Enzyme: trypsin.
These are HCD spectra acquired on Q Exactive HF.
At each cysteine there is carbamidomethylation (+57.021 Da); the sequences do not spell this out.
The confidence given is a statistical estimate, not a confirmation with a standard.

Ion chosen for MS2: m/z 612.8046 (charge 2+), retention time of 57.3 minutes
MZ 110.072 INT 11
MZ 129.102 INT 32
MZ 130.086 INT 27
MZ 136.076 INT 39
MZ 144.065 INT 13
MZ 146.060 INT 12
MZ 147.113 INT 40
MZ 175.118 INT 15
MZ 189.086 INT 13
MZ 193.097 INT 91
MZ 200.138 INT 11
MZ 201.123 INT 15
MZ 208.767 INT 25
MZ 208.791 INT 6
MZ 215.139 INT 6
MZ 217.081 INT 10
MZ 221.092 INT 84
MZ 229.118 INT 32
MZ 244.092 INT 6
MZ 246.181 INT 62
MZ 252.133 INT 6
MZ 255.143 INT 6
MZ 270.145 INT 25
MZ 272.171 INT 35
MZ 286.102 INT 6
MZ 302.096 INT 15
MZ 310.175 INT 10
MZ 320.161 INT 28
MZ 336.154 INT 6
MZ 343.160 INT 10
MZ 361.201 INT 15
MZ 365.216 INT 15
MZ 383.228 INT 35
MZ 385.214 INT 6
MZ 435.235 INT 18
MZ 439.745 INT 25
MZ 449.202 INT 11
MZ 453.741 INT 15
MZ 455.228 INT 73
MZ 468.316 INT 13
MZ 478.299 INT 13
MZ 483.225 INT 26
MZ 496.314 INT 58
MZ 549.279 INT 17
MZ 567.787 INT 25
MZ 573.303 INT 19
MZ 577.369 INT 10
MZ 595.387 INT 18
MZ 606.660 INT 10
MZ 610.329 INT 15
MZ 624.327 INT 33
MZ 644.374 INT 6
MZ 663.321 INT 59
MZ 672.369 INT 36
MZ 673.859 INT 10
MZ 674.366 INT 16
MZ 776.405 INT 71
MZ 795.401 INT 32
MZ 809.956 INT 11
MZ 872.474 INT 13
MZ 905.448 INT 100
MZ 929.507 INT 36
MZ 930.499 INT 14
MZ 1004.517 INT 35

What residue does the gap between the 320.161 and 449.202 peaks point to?
The spacing comes out at 129.041. That corresponds to glutamate (E), residue mass 129.043.

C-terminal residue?
R, that is, arginine.

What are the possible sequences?
GYVEINNYPR (confidence 0.99)

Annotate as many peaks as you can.
Y immonium at 136.076, y1 at 175.118, a2 at 193.097, b2 at 221.092, y2-NH3 at 255.143, y2 at 272.171, b3 at 320.161, y3 at 435.235, b4 at 449.202, y4 at 549.279, y5 at 663.321, y6 at 776.405, y7 at 905.448, y8 at 1004.517

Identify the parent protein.
Oxidoreductase (BSQ50_09895, A0A3S6R2I5, Liquorilactobacillus nagelii), residues 244 to 253 (shared; other genes: 1).

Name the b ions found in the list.
b2, b3 and b4.

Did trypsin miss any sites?
Count: 0.